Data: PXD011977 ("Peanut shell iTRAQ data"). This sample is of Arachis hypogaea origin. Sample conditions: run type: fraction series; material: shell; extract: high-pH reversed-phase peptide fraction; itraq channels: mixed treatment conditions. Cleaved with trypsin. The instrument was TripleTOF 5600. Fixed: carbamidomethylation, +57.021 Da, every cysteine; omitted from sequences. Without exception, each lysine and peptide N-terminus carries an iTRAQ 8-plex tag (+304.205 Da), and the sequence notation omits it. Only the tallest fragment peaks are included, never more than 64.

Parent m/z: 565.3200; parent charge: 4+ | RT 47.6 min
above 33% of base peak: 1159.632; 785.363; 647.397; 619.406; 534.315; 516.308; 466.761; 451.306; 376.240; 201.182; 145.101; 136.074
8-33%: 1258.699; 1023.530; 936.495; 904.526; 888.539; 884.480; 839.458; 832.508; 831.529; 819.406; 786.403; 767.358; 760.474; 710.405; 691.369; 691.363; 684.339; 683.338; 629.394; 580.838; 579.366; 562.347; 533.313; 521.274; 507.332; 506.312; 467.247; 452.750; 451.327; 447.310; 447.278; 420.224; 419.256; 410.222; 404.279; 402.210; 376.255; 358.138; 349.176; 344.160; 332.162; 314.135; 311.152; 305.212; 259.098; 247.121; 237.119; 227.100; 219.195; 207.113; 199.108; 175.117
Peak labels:
451.306 → y1
579.366 → y2
710.405 → y3
839.458 → y4
420.224 → y4²⁺
936.495 → y5
1023.530 → y6
376.255 → b1
447.278 → b2
534.315 → b3
647.397 → b4
760.474 → b5
831.529 → b6
888.539 → b7
562.347 → y2-NH3
516.308 → b3-H2O
629.394 → b4-H2O
506.312 → a3
358.138 → int(PEM)
Rank 1: AASILAGLSFSPEMQK
Reliability: 99%
Molecular formula: C87[13C]14H168N24[15N]2O29S | Precursor error: -4.1 ppm | Bonds covered: 13 of 15 | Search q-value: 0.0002 | Order not fixed by the main ion series: L8-F10